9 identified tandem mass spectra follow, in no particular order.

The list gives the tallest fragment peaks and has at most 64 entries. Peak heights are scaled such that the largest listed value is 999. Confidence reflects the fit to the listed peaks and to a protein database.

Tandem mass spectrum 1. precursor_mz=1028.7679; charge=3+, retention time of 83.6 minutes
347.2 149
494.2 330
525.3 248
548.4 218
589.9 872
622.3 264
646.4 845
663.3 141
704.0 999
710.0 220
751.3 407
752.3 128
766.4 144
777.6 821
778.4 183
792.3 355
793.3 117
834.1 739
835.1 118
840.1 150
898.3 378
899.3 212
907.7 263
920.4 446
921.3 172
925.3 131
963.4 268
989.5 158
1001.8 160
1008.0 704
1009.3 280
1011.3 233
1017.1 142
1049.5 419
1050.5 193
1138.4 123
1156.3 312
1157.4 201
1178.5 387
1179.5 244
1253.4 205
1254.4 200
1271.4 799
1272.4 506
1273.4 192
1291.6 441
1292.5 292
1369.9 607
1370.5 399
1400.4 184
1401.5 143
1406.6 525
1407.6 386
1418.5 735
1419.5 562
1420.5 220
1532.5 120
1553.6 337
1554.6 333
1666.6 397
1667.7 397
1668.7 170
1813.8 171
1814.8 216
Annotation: 347.2 [y3+] | 494.2 [y4+] | 525.3 [b6++] | 548.4 [b2+] | 589.9 [b7++] | 622.3 [y5+] | 646.4 [b8++ or b3-NH3+] | 663.3 [b3+] | 710.0 [y11++] | 751.3 [y6+] | 752.3 [y6+ isotope] | 766.4 [y12++] | 792.3 [b4+] | 793.3 [b4+ isotope] | 834.1 [b11++] | 840.1 [y13++] | 898.3 [y7+] | 899.3 [y7+ isotope] | 907.7 [b12++] | 920.4 [b5+] | 921.3 [b5+ isotope] | 1009.3 [y8-H2O+ or y16-H2O++] | 1049.5 [b6+] | 1050.5 [b6+ isotope] | 1138.4 [y9-H2O+] | 1156.3 [y9+] | 1157.4 [y9+ isotope] | 1178.5 [b7+] | 1179.5 [b7+ isotope] | 1253.4 [y10-H2O+] | 1271.4 [y10+] | 1272.4 [y10+ isotope] | 1291.6 [b8+] | 1292.5 [b8+ isotope] | 1369.9 [b19++] | 1406.6 [b9+] | 1407.6 [b9+ isotope] | 1418.5 [y11+] | 1419.5 [y11+ isotope] | 1553.6 [b10+] | 1554.6 [b10+ isotope] | 1666.6 [b11+] | 1667.7 [b11+ isotope] | 1813.8 [b12+] | 1814.8 [b12+ isotope]
Peptide call: (tmtpro)-DQDEQEELDFLFDEEM(ox)EQM(ox)DGR (99%)
Precursor error: -0.1 ppm; Share of listed intensity explained: 74%; From protein: La-related protein 1 (LARP1, Q6PKG0); Stretches of unproven order: D1-Q2, D20-R22

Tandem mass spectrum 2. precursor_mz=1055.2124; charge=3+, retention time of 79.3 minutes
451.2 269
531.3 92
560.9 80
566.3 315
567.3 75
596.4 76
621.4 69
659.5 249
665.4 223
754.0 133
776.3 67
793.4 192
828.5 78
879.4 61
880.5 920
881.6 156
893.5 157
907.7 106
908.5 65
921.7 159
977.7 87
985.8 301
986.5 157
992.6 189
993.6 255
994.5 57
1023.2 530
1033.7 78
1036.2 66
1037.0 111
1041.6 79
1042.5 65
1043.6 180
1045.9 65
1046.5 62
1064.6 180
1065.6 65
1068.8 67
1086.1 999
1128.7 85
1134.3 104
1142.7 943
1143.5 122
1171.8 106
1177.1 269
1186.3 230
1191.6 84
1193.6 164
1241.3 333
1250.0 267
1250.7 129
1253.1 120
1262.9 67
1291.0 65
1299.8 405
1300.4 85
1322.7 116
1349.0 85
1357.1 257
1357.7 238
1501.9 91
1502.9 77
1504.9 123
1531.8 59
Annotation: 451.2 [y1+] | 531.3 [b2+] | 560.9 [b7++] | 566.3 [y2+] | 567.3 [y2+ isotope] | 596.4 [b8++] | 659.5 [b3+] | 665.4 [y3+] | 754.0 [b11++] | 793.4 [y4+] | 828.5 [b12++] | 880.5 [y5+] | 881.6 [y5+ isotope] | 893.5 [b5+] | 921.7 [b13++] | 985.8 [b14++] | 992.6 [b6+] | 993.6 [y6+] | 994.5 [y6+ isotope] | 1041.6 [b15-H2O++] | 1046.5 [y7-H2O+] | 1064.6 [y7+] | 1065.6 [y7+ isotope] | 1086.1 [b16++] | 1142.7 [b17++] | 1177.1 [b18-H2O++] | 1186.3 [b18++] | 1191.6 [b8+] | 1193.6 [y8+] | 1241.3 [b19-H2O++] | 1250.0 [b19++] | 1253.1 [y19++] | 1299.8 [b20++] | 1322.7 [y9+] | 1357.1 [b21++]
Peptide call: (tmtpro)-LIQPHVQASNNC(mmts)WEEAISQVDK(tmtpro) (99%)
Precursor error: +2.1 ppm; Share of listed intensity explained: 73%; From protein: Vezatin (VEZT, Q9HBM0); Stretches of unproven order: L1-I2, P4-H5, S9-N11

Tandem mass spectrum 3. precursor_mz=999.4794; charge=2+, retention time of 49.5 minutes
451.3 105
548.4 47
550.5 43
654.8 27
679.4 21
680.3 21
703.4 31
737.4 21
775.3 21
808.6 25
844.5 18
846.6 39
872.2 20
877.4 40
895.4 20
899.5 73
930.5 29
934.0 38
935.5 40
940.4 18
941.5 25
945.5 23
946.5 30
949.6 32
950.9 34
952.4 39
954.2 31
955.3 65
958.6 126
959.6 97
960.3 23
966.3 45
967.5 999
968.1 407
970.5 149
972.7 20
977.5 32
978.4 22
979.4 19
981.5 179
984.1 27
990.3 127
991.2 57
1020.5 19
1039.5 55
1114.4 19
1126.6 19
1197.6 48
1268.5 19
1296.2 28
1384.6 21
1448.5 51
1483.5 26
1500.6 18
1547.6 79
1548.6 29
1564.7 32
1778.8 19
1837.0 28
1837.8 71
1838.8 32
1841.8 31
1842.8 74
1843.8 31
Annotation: 451.3 [y1+] | 550.5 [y2+] | 679.4 [y3+] | 877.4 [y5-H2O+] | 895.4 [y5+] | 935.5 [y6-NH3+] | 941.5 [b6-H2O+] | 952.4 [y6+] | 990.3 [prec-H2O++] | 1039.5 [y7+] | 1197.6 [y9+] | 1448.5 [b11+] | 1564.7 [y12+]
Peptide call: (tmtpro)-EC(mmts)M(ox)AGTSGSEEVK(tmtpro) (99%)
Precursor error: +2.1 ppm; Share of listed intensity explained: 16%; From protein: Kinectin (KTN1, Q86UP2); Stretches of unproven order: C2-A4, G5-T6, S9-E10

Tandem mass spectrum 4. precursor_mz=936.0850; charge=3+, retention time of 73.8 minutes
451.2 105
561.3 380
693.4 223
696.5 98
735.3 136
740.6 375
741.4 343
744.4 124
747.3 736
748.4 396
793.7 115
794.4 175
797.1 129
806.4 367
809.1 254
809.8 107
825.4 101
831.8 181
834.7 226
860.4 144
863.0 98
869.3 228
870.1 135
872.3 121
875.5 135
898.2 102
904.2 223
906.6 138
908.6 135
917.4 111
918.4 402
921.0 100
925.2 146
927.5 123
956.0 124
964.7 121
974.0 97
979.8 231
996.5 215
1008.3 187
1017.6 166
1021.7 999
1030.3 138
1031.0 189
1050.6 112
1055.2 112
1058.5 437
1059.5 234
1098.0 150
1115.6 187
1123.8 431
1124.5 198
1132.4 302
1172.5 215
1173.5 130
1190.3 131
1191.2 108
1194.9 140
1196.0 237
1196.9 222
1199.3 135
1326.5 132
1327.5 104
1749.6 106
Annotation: 561.3 [y4+] | 693.4 [a4+] | 735.3 [b11-H2O++] | 744.4 [b11++] | 747.3 [y5+] | 748.4 [y5+ isotope] | 860.4 [y6+] | 974.0 [b15++] | 996.5 [b6+] | 1021.7 [b16-H2O++] | 1058.5 [y8+] | 1059.5 [y8+ isotope] | 1123.8 [b17++] | 1172.5 [y9+] | 1173.5 [y9+ isotope]
Peptide call: (tmtpro)-GDEDFQSDSDSFNPTLWEEQR (90%)
Precursor error: +0.2 ppm; Share of listed intensity explained: 37%; From protein: Leucine-rich repeat-containing protein 7 (LRRC7, Q96NW7); Stretches of unproven order: G1-Q6, S7-S11, P14-T15, E18-R21

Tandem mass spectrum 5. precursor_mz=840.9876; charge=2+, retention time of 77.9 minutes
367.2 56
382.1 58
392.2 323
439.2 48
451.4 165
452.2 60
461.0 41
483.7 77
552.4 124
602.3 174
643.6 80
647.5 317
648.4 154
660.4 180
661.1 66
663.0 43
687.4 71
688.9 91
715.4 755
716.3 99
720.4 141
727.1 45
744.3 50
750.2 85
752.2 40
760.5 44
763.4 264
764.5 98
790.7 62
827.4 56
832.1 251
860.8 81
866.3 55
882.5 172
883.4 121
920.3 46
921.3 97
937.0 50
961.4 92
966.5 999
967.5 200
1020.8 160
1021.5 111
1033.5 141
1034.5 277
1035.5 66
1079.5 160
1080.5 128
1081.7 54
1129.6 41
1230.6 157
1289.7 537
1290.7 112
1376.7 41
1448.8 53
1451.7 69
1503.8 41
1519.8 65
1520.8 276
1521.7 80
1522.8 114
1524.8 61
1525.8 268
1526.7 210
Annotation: 392.2 [b1+] | 451.4 [y1+] | 452.2 [y1+ isotope] | 483.7 [y6++] | 552.4 [y2+] | 602.3 [b3+] | 687.4 [a4+] | 715.4 [b4+] | 716.3 [b4+ isotope] | 720.4 [y4+] | 832.1 [prec-H2O++] | 961.4 [b6+] | 966.5 [y6+] | 967.5 [y6+ isotope] | 1079.5 [y7+] | 1080.5 [y7+ isotope] | 1129.6 [b8+] | 1230.6 [b9+] | 1289.7 [y9+] | 1290.7 [y9+ isotope]
Peptide call: (tmtpro)-SPLLPC(mmts)PATK(tmtpro) (99%)
Precursor error: +0.4 ppm; Share of listed intensity explained: 50%; From protein: Zinc finger protein 106 (ZNF106, Q9H2Y7); Stretches of unproven order: P2-L3, P5-C6, P7-A8

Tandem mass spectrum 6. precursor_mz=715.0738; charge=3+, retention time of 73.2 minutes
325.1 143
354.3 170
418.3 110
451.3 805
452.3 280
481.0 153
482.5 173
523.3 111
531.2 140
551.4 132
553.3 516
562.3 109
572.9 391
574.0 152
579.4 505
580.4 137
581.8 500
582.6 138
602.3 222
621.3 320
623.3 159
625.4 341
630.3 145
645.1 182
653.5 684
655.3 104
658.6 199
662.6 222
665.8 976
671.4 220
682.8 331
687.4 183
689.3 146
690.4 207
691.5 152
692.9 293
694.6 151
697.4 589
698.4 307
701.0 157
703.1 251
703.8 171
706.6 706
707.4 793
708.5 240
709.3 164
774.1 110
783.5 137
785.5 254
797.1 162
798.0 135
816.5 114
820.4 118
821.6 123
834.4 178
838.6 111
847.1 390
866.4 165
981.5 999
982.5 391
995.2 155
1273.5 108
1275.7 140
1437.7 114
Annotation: 354.3 [y3++] | 451.3 [y1+] | 452.3 [y1+ isotope] | 553.3 [b2+] | 572.9 [y8-H2O++] | 579.4 [y2+] | 580.4 [y2+ isotope] | 581.8 [y8++] | 653.5 [b10-H2O++] | 655.3 [y9++] | 662.6 [b10++] | 707.4 [y3+] | 708.5 [y3+ isotope] | 774.1 [b12-H2O++] | 816.5 [b5-H2O+] | 834.4 [b5+] | 847.1 [b13++] | 981.5 [b6+] | 982.5 [b6+ isotope]
Peptide call: (tmtpro)-TFPPSFPSGTIQQK(tmtpro) (99%)
Precursor error: +1.2 ppm; Share of listed intensity explained: 44%; From protein: Synergin gamma (SYNRG, Q9UMZ2); Stretches of unproven order: T1-F2, P3-S5, P7-T10

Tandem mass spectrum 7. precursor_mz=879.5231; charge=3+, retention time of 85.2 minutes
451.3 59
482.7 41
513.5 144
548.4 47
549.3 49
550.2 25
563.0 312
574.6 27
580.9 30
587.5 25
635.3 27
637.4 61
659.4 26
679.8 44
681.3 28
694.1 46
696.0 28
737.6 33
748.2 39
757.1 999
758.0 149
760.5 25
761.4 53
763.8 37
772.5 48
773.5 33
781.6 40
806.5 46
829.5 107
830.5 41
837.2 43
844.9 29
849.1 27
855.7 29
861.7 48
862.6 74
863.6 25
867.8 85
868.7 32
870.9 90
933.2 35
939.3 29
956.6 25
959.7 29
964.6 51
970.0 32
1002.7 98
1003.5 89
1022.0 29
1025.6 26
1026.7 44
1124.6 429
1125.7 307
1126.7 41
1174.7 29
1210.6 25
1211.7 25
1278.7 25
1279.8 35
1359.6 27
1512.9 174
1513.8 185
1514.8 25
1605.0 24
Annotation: 451.3 [y1+] | 513.5 [b8++] | 563.0 [b9++] | 659.4 [b4+] | 681.3 [y3+] | 757.1 [y12++] | 772.5 [b5+] | 806.5 [y13++] | 829.5 [b6+] | 830.5 [b6+ isotope] | 837.2 [b15++] | 867.8 [y5+] | 868.7 [y5+ isotope] | 933.2 [y16++] | 964.6 [y6+] | 1025.6 [b8+] | 1124.6 [b9+] | 1125.7 [b9+ isotope] | 1174.7 [y8+] | 1278.7 [b11+] | 1512.9 [y12+] | 1513.8 [y12+ isotope]
Peptide call: (tmtpro)-GSPLLGPVVPGPSPIPSVTEK(tmtpro) (99%)
Precursor error: +1.1 ppm; Share of listed intensity explained: 65%; From protein: Centromere protein F (CENPF, P49454); Stretches of unproven order: G1-L4, P7-V8, P10-G11, P12-S13, P14-I15, S17-V18, T19-E20

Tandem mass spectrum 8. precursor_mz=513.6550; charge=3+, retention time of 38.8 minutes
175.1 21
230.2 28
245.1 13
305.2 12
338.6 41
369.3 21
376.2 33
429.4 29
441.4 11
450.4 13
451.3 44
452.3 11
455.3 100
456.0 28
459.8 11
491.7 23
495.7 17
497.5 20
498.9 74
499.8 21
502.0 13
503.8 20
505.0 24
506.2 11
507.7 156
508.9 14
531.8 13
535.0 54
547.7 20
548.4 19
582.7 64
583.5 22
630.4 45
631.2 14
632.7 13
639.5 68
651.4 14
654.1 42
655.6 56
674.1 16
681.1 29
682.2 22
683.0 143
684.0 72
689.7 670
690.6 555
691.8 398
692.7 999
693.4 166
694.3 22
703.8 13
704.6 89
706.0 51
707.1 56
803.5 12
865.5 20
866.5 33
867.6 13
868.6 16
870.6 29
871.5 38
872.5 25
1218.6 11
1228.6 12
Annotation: 175.1 [y1+] | 376.2 [b1+] | 455.3 [b3++] | 503.8 [b4++] | 507.7 [prec-H2O+++] | 630.4 [y6+] | 631.2 [y6+ isotope] | 639.5 [b7++] | 683.0 [b8++]
Peptide call: (tmtpro)-ATK(tmtpro)PSALSR (90%)
Precursor error: -0.4 ppm; Share of listed intensity explained: 13%; From protein: Tyrosine 3-monooxygenase (TH, P07101); Stretches of unproven order: T2-K3, S5-L7

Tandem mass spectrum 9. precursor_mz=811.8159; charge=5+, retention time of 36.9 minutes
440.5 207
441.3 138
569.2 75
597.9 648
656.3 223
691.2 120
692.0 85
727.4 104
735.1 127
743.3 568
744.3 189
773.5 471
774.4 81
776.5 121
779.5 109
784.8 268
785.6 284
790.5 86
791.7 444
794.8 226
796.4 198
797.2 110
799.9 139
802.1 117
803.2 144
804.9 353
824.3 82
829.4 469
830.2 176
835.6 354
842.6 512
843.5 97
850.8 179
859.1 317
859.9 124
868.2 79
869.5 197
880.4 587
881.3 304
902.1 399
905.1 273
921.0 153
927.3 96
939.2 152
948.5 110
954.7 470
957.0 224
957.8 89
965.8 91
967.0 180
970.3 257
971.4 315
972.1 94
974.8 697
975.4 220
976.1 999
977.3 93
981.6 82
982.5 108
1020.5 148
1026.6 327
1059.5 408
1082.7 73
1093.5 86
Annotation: 569.2 [y5+] | 597.9 [b5++ or y11++] | 656.3 [y6+] | 727.4 [b8++] | 743.3 [y7+] | 744.3 [y7+ isotope] | 776.5 [y15++] | 791.7 [y20+++] | 835.6 [b15+++] | 842.6 [b10++] | 868.2 [y22+++] | 869.5 [y17++] | 880.4 [y8+] | 881.3 [y8+ isotope] | 902.1 [b17+++] | 927.3 [y18++] | 954.7 [y25+++ or b19+++] | 1026.6 [b21+++] | 1059.5 [b22+++] | 1093.5 [y10+]
Peptide call: (tmtpro)-NVK(tmtpro)EDSTADDSK(tmtpro)DSVAQGTTNVHSSEHAGR (99%)
Precursor error: +0.5 ppm; Share of listed intensity explained: 41%; From protein: Proliferation marker protein Ki-67 (MKI67, P46013); Stretches of unproven order: N1-A8, S11-K12, S14-V15, A16-Q17, G18-T20, E26-R30

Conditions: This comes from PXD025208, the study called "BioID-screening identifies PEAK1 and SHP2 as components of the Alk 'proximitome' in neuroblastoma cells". The sample material stems from Homo sapiens. The sample: strain: neuroblastoma cell line expressing inducible ALK-BirA*; material: cells; extract: streptavidin pull-down of biotinylated proteins. The digest was prepared with trypsin. The peptide ions were fragmented by CID; the mass spectrometer was Orbitrap Fusion Lumos. Fragments were measured at unit resolution, so match them within 0.5 m/z.